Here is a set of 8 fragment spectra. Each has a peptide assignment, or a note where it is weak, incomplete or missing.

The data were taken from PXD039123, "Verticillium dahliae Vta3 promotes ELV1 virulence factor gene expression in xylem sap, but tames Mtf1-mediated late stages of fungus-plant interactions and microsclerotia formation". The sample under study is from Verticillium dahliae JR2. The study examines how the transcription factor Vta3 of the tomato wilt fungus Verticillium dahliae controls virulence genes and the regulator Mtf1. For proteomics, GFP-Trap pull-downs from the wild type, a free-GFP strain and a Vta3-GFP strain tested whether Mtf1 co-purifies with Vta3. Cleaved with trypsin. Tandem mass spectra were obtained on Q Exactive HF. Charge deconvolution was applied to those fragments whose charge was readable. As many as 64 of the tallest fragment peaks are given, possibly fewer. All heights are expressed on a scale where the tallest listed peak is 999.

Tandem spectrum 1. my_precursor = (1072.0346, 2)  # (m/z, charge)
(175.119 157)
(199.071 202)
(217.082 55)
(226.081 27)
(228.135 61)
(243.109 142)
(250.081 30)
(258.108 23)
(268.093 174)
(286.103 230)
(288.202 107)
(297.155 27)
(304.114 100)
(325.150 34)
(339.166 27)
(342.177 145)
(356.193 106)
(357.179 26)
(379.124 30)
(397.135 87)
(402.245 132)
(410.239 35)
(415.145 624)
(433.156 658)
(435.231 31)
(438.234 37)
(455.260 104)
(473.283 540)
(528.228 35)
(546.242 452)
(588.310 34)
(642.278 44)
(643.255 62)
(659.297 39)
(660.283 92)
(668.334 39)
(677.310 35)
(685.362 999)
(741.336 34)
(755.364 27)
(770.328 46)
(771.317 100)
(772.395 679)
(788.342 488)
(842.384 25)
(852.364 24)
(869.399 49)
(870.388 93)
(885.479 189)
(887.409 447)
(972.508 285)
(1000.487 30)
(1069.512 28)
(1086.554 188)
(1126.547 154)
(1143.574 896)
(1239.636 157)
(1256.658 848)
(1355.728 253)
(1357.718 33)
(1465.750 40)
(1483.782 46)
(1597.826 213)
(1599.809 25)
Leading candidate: [Acetyl]-SSSEINQVLGNSLSPDANLR (confidence 99%)
Mods: acetylation on the N-terminus
Theoretical neutral mass: 2142.0553 Da
Precursor error: -0.3 ppm
Bond coverage: 18 of 19
Fragment matches:
(175.119 157) <y1>
(199.071 202) <b2-H2O>
(217.082 55) <b2>
(226.081 27) <unassigned>
(228.135 61) <int. IN>
(243.109 142) <int. NQ>
(250.081 30) <unassigned>
(258.108 23) <unassigned>
(268.093 174) <unassigned>
(286.103 230) <b3-H2O>
(288.202 107) <y2>
(297.155 27) <unassigned>
(304.114 100) <b3>
(325.150 34) <unassigned>
(339.166 27) <int. EIN-H2O>
(342.177 145) <int. NQV>
(356.193 106) <int. INQ>
(357.179 26) <int. EIN>
(379.124 30) <unassigned>
(397.135 87) <unassigned>
(402.245 132) <y3>
(410.239 35) <unassigned>
(415.145 624) <b4-H2O>
(433.156 658) <b4>
(435.231 31) <unassigned>
(438.234 37) <unassigned>
(455.260 104) <int. INQV>
(473.283 540) <y4>
(528.228 35) <b5-H2O>
(546.242 452) <b5>
(588.310 34) <y5>
(642.278 44) <b6-H2O>
(643.255 62) <b6-NH3>
(659.297 39) <unassigned>
(660.283 92) <b6>
(668.334 39) <y6-NH3>
(677.310 35) <unassigned>
(685.362 999) <y6>
(741.336 34) <unassigned>
(755.364 27) <y7-NH3>
(770.328 46) <b7-H2O>
(771.317 100) <b7-NH3>
(772.395 679) <y7>
(788.342 488) <b7>
(842.384 25) <unassigned>
(852.364 24) <unassigned>
(869.399 49) <b8-H2O>
(870.388 93) <b8-NH3>
(885.479 189) <y8>
(887.409 447) <b8>
(972.508 285) <y9>
(1000.487 30) <b9>
(1069.512 28) <unassigned>
(1086.554 188) <y10>
(1126.547 154) <y11-NH3>
(1143.574 896) <y11>
(1239.636 157) <y12-NH3>
(1256.658 848) <y12>
(1355.728 253) <y13>
(1357.718 33) <unassigned>
(1465.750 40) <unassigned>
(1483.782 46) <y14>
(1597.826 213) <y15>
(1599.809 25) <unassigned>

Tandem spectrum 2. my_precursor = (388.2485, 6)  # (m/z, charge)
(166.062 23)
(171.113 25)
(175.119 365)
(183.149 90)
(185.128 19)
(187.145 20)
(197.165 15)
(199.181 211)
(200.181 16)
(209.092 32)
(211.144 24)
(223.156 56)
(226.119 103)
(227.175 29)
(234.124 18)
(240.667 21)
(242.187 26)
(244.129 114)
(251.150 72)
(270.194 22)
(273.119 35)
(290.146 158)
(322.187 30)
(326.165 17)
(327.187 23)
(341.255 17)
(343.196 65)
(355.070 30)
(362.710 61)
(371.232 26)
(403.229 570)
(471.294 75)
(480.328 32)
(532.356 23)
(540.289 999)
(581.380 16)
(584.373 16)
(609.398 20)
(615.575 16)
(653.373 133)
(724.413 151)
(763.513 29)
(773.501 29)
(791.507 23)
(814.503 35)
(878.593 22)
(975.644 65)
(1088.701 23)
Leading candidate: LIKVDKPLLRIPTLAIHLDR (confidence 90%)
Mods: none
Theoretical neutral mass: 2323.4468 Da
Precursor error: +0.3 ppm
Bond coverage: 8 of 19
Fragment matches:
(166.062 23) <unassigned>
(171.113 25) <unassigned>
(175.119 365) <y1>
(183.149 90) <int. PL-CO>
(185.128 19) <int. LA>
(187.145 20) <unassigned>
(197.165 15) <unassigned>
(199.181 211) <a2>
(200.181 16) <unassigned>
(209.092 32) <unassigned>
(211.144 24) <int. PL>
(223.156 56) <int. IH-CO>
(226.119 103) <unassigned>
(227.175 29) <b2>
(234.124 18) <unassigned>
(240.667 21) <unassigned>
(242.187 26) <int. IK>
(244.129 114) <int. DK>
(251.150 72) <int. IH>
(270.194 22) <int. LR>
(273.119 35) <y2-NH3>
(290.146 158) <y2>
(322.187 30) <int. AIH>
(326.165 17) <unassigned>
(327.187 23) <y5++>
(341.255 17) <int. IKV>
(343.196 65) <int. KVD>
(355.070 30) <unassigned>
(362.710 61) <y6++>
(371.232 26) <unassigned>
(403.229 570) <y3>
(471.294 75) <int. KVDK>
(480.328 32) <int. PLLR>
(532.356 23) <unassigned>
(540.289 999) <y4>
(581.380 16) <unassigned>
(584.373 16) <unassigned>
(609.398 20) <unassigned>
(615.575 16) <unassigned>
(653.373 133) <y5>
(724.413 151) <y6>
(763.513 29) <unassigned>
(773.501 29) <unassigned>
(791.507 23) <unassigned>
(814.503 35) <y14++>
(878.593 22) <unassigned>
(975.644 65) <unassigned>
(1088.701 23) <unassigned>

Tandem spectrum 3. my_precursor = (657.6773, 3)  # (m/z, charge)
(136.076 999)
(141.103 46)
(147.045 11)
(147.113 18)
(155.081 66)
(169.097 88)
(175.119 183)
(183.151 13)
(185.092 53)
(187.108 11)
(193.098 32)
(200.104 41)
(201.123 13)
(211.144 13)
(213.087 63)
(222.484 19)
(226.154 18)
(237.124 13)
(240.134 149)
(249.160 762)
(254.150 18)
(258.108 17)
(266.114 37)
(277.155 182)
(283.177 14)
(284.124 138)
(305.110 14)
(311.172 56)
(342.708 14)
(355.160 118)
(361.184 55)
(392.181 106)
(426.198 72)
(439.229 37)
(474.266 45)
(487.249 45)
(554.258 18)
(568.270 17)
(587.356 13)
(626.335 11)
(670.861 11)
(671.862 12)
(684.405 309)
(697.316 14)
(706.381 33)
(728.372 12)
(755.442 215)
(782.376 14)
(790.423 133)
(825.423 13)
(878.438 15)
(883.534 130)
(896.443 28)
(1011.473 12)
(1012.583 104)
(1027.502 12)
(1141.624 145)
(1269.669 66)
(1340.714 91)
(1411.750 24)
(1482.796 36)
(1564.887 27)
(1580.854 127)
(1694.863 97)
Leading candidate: YLDPAAAQEEKAPLLADR (confidence 99%)
Mods: none
Theoretical neutral mass: 1970.0109 Da
Precursor error: -0.4 ppm
Bond coverage: 15 of 17
Fragment matches:
(136.076 999) <Imm-Y>
(141.103 46) <int. PA-CO>
(147.045 11) <unassigned>
(147.113 18) <unassigned>
(155.081 66) <unassigned>
(169.097 88) <int. PA>
(175.119 183) <y1>
(183.151 13) <int. PL-CO>
(185.092 53) <int. DP-CO>
(187.108 11) <unassigned>
(193.098 32) <unassigned>
(200.104 41) <int. AQ>
(201.123 13) <unassigned>
(211.144 13) <int. PL>
(213.087 63) <int. DP>
(222.484 19) <unassigned>
(226.154 18) <unassigned>
(237.124 13) <unassigned>
(240.134 149) <int. PAA>
(249.160 762) <a2>
(254.150 18) <unassigned>
(258.108 17) <int. QE>
(266.114 37) <unassigned>
(277.155 182) <b2>
(283.177 14) <unassigned>
(284.124 138) <int. DPA>
(305.110 14) <unassigned>
(311.172 56) <int. PAAA>
(342.708 14) <y6++>
(355.160 118) <int. DPAA>
(361.184 55) <y3>
(392.181 106) <b3>
(426.198 72) <unassigned>
(439.229 37) <int. PAAAQ>
(474.266 45) <y4>
(487.249 45) <unassigned>
(554.258 18) <unassigned>
(568.270 17) <int. PAAAQE>
(587.356 13) <y5>
(626.335 11) <y11-H2O++>
(670.861 11) <y12++>
(671.862 12) <unassigned>
(684.405 309) <y6>
(697.316 14) <unassigned>
(706.381 33) <y13++>
(728.372 12) <unassigned>
(755.442 215) <y7>
(782.376 14) <unassigned>
(790.423 133) <y15++>
(825.423 13) <unassigned>
(878.438 15) <unassigned>
(883.534 130) <y8>
(896.443 28) <unassigned>
(1011.473 12) <unassigned>
(1012.583 104) <y9>
(1027.502 12) <unassigned>
(1141.624 145) <y10>
(1269.669 66) <y11>
(1340.714 91) <y12>
(1411.750 24) <y13>
(1482.796 36) <y14>
(1564.887 27) <unassigned>
(1580.854 127) <unassigned>
(1694.863 97) <y16>

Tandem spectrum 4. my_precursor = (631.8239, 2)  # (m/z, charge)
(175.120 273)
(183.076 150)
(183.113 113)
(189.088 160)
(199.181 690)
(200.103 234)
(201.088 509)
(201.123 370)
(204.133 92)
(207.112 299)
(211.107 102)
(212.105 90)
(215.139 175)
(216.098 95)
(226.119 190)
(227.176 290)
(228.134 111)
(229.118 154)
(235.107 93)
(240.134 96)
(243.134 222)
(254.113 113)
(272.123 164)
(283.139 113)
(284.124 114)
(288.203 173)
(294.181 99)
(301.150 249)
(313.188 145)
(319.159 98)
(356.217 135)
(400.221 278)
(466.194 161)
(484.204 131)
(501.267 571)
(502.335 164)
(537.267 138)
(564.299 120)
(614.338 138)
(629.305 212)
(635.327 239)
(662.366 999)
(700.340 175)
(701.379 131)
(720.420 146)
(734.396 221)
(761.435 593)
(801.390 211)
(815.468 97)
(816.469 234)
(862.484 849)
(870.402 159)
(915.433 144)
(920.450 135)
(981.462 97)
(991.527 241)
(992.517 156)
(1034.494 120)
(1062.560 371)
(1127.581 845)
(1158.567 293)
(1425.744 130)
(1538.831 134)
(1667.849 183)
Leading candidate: EAAETVC[Carbamidomethyl]TILR (confidence 99%)
Mods: carbamidomethylation on C7
Theoretical neutral mass: 1261.6336 Da
Precursor error: -0.3 ppm
Bond coverage: 8 of 10
Fragment matches:
(175.120 273) <y1>
(183.076 150) <b2-H2O>
(183.113 113) <unassigned>
(189.088 160) <unassigned>
(199.181 690) <unassigned>
(200.103 234) <unassigned>
(201.088 509) <b2>
(201.123 370) <unassigned>
(204.133 92) <unassigned>
(207.112 299) <unassigned>
(211.107 102) <unassigned>
(212.105 90) <unassigned>
(215.139 175) <unassigned>
(216.098 95) <unassigned>
(226.119 190) <unassigned>
(227.176 290) <unassigned>
(228.134 111) <unassigned>
(229.118 154) <unassigned>
(235.107 93) <unassigned>
(240.134 96) <unassigned>
(243.134 222) <unassigned>
(254.113 113) <b3-H2O>
(272.123 164) <b3>
(283.139 113) <unassigned>
(284.124 114) <unassigned>
(288.203 173) <y2>
(294.181 99) <unassigned>
(301.150 249) <unassigned>
(313.188 145) <unassigned>
(319.159 98) <unassigned>
(356.217 135) <unassigned>
(400.221 278) <unassigned>
(466.194 161) <unassigned>
(484.204 131) <b5-H2O>
(501.267 571) <unassigned>
(502.335 164) <y4>
(537.267 138) <unassigned>
(564.299 120) <unassigned>
(614.338 138) <unassigned>
(629.305 212) <unassigned>
(635.327 239) <unassigned>
(662.366 999) <y5>
(700.340 175) <unassigned>
(701.379 131) <unassigned>
(720.420 146) <unassigned>
(734.396 221) <unassigned>
(761.435 593) <y6>
(801.390 211) <unassigned>
(815.468 97) <unassigned>
(816.469 234) <unassigned>
(862.484 849) <y7>
(870.402 159) <unassigned>
(915.433 144) <unassigned>
(920.450 135) <unassigned>
(981.462 97) <unassigned>
(991.527 241) <y8>
(992.517 156) <unassigned>
(1034.494 120) <unassigned>
(1062.560 371) <y9>
(1127.581 845) <unassigned>
(1158.567 293) <unassigned>
(1425.744 130) <unassigned>
(1538.831 134) <unassigned>
(1667.849 183) <unassigned>

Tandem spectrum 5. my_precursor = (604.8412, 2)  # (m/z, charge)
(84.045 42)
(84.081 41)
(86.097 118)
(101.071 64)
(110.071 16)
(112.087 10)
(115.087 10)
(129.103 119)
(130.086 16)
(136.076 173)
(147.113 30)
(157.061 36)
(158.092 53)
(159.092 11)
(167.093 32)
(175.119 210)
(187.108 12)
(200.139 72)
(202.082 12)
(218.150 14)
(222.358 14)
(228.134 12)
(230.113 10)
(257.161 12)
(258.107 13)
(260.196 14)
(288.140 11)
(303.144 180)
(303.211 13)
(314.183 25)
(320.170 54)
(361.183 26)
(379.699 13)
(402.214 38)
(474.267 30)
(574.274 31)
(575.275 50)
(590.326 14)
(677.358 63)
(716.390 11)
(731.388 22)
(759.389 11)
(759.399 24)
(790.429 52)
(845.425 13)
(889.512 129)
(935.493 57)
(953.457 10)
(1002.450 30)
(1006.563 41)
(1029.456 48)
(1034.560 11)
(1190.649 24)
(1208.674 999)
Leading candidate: YRVLSSTAGVR (confidence 99%)
Mods: none
Theoretical neutral mass: 1207.6673 Da
Precursor error: +0.4 ppm
Bond coverage: 5 of 10
Fragment matches:
(84.045 42) <unassigned>
(84.081 41) <unassigned>
(86.097 118) <Imm-L/I>
(101.071 64) <unassigned>
(110.071 16) <unassigned>
(112.087 10) <Imm-R-NH3>
(115.087 10) <unassigned>
(129.103 119) <unassigned>
(130.086 16) <unassigned>
(136.076 173) <Imm-Y>
(147.113 30) <unassigned>
(157.061 36) <unassigned>
(158.092 53) <y1-NH3>
(159.092 11) <unassigned>
(167.093 32) <unassigned>
(175.119 210) <y1>
(187.108 12) <unassigned>
(200.139 72) <unassigned>
(202.082 12) <unassigned>
(218.150 14) <unassigned>
(222.358 14) <unassigned>
(228.134 12) <int. AGV>
(230.113 10) <int. TAG>
(257.161 12) <y2-NH3>
(258.107 13) <unassigned>
(260.196 14) <unassigned>
(288.140 11) <unassigned>
(303.144 180) <b2-NH3>
(303.211 13) <unassigned>
(314.183 25) <y3-NH3>
(320.170 54) <b2>
(361.183 26) <unassigned>
(379.699 13) <unassigned>
(402.214 38) <b3-NH3>
(474.267 30) <unassigned>
(574.274 31) <unassigned>
(575.275 50) <unassigned>
(590.326 14) <y6>
(677.358 63) <y7>
(716.390 11) <unassigned>
(731.388 22) <unassigned>
(759.389 11) <unassigned>
(759.399 24) <unassigned>
(790.429 52) <unassigned>
(845.425 13) <unassigned>
(889.512 129) <y9>
(935.493 57) <b9>
(953.457 10) <unassigned>
(1002.450 30) <unassigned>
(1006.563 41) <a10>
(1029.456 48) <unassigned>
(1034.560 11) <b10>
(1190.649 24) <unassigned>
(1208.674 999) <parent>

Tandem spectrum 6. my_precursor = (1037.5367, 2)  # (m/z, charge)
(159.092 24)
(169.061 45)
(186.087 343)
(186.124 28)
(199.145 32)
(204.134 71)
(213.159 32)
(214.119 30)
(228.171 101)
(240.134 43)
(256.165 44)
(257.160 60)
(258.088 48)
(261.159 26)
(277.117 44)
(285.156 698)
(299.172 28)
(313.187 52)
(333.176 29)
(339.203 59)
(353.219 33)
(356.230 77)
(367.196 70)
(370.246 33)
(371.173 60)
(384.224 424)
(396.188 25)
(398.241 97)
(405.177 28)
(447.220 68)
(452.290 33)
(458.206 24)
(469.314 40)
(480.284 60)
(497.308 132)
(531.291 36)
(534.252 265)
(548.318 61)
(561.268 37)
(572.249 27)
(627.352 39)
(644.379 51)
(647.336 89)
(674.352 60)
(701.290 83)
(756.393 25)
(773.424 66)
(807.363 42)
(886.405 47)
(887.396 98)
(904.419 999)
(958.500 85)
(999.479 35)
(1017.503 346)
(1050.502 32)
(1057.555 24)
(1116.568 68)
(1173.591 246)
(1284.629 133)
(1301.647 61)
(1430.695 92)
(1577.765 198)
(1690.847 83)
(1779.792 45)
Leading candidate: ANVVIFEQGVLPC[Carbamidomethyl]ISNEGK (confidence 99%)
Mods: carbamidomethylation on C13
Theoretical neutral mass: 2073.0565 Da
Precursor error: +1.1 ppm
Bond coverage: 16 of 18
Fragment matches:
(159.092 24) <unassigned>
(169.061 45) <b2-NH3>
(186.087 343) <b2>
(186.124 28) <y2-H2O>
(199.145 32) <int. VV>
(204.134 71) <y2>
(213.159 32) <int. VI>
(214.119 30) <int. NV>
(228.171 101) <unassigned>
(240.134 43) <unassigned>
(256.165 44) <unassigned>
(257.160 60) <a3>
(258.088 48) <unassigned>
(261.159 26) <int. IF>
(277.117 44) <int. FE>
(285.156 698) <b3>
(299.172 28) <unassigned>
(313.187 52) <int. NVV>
(333.176 29) <y3>
(339.203 59) <unassigned>
(353.219 33) <unassigned>
(356.230 77) <a4>
(367.196 70) <b4-NH3>
(370.246 33) <unassigned>
(371.173 60) <int. LPC[Carbamidomethyl]>
(384.224 424) <b4>
(396.188 25) <unassigned>
(398.241 97) <int. QGVL>
(405.177 28) <int. FEQ>
(447.220 68) <y4>
(452.290 33) <unassigned>
(458.206 24) <int. PC[Carbamidomethyl]IS>
(469.314 40) <a5>
(480.284 60) <b5-NH3>
(497.308 132) <b5>
(531.291 36) <unassigned>
(534.252 265) <y5>
(548.318 61) <unassigned>
(561.268 37) <unassigned>
(572.249 27) <int. PC[Carbamidomethyl]ISN>
(627.352 39) <b6-NH3>
(644.379 51) <b6>
(647.336 89) <y6>
(674.352 60) <unassigned>
(701.290 83) <int. PC[Carbamidomethyl]ISNE>
(756.393 25) <b7-NH3>
(773.424 66) <b7>
(807.363 42) <y7>
(886.405 47) <y8-H2O>
(887.396 98) <y8-NH3>
(904.419 999) <y8>
(958.500 85) <b9>
(999.479 35) <unassigned>
(1017.503 346) <y9>
(1050.502 32) <unassigned>
(1057.555 24) <unassigned>
(1116.568 68) <y10>
(1173.591 246) <y11>
(1284.629 133) <y12-NH3>
(1301.647 61) <y12>
(1430.695 92) <y13>
(1577.765 198) <y14>
(1690.847 83) <y15>
(1779.792 45) <unassigned>

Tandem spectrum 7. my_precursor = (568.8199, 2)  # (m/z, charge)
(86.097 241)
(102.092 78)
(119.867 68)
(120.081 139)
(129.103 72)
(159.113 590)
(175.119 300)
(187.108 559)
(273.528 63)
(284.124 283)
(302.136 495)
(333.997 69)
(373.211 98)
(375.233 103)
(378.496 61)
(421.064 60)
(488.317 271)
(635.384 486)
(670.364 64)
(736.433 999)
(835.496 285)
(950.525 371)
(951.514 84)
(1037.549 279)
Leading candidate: VSDVTFLTVR (confidence 99%)
Mods: none
Theoretical neutral mass: 1135.6237 Da
Precursor error: +1.3 ppm
Bond coverage: 8 of 9
Fragment matches:
(86.097 241) <Imm-L/I>
(102.092 78) <unassigned>
(119.867 68) <unassigned>
(120.081 139) <Imm-F>
(129.103 72) <unassigned>
(159.113 590) <a2>
(175.119 300) <y1>
(187.108 559) <b2>
(273.528 63) <unassigned>
(284.124 283) <b3-H2O>
(302.136 495) <b3>
(333.997 69) <unassigned>
(373.211 98) <unassigned>
(375.233 103) <y3>
(378.496 61) <unassigned>
(421.064 60) <unassigned>
(488.317 271) <y4>
(635.384 486) <y5>
(670.364 64) <unassigned>
(736.433 999) <y6>
(835.496 285) <y7>
(950.525 371) <y8>
(951.514 84) <unassigned>
(1037.549 279) <y9>

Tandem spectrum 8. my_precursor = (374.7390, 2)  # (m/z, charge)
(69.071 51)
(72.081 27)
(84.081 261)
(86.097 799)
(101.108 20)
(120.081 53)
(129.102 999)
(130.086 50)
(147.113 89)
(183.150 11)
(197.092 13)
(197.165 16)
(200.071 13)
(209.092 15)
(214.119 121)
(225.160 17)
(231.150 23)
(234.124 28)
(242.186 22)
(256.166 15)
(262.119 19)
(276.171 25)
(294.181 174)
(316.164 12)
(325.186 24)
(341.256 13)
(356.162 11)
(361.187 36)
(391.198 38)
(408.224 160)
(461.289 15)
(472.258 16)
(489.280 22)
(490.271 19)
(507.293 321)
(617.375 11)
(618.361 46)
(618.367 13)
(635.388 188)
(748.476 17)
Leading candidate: IKGVFGK (confidence 50%); else KIVGFGK (confidence 10%); else KIGVFGK (confidence 10%); else anything else (confidence 30%)
These differ by one swap of neighbours.
Fragment matches for the leading candidate:
(69.071 51) <unassigned>
(72.081 27) <Imm-V>
(84.081 261) <Imm-K-NH3>
(86.097 799) <Imm-L/I>
(101.108 20) <Imm-K>
(120.081 53) <Imm-F>
(129.102 999) <y1-H2O>
(130.086 50) <y1-NH3>
(147.113 89) <y1>
(183.150 11) <unassigned>
(197.092 13) <unassigned>
(197.165 16) <unassigned>
(200.071 13) <unassigned>
(209.092 15) <unassigned>
(214.119 121) <unassigned>
(225.160 17) <b2-NH3>
(231.150 23) <unassigned>
(234.124 28) <unassigned>
(242.186 22) <b2>
(256.166 15) <unassigned>
(262.119 19) <unassigned>
(276.171 25) <unassigned>
(294.181 174) <unassigned>
(316.164 12) <unassigned>
(325.186 24) <unassigned>
(341.256 13) <unassigned>
(356.162 11) <unassigned>
(361.187 36) <int. GVFG>
(391.198 38) <unassigned>
(408.224 160) <unassigned>
(461.289 15) <unassigned>
(472.258 16) <unassigned>
(489.280 22) <unassigned>
(490.271 19) <y5-NH3>
(507.293 321) <y5>
(617.375 11) <unassigned>
(618.361 46) <y6-NH3>
(618.367 13) <unassigned>
(635.388 188) <y6>
(748.476 17) <parent>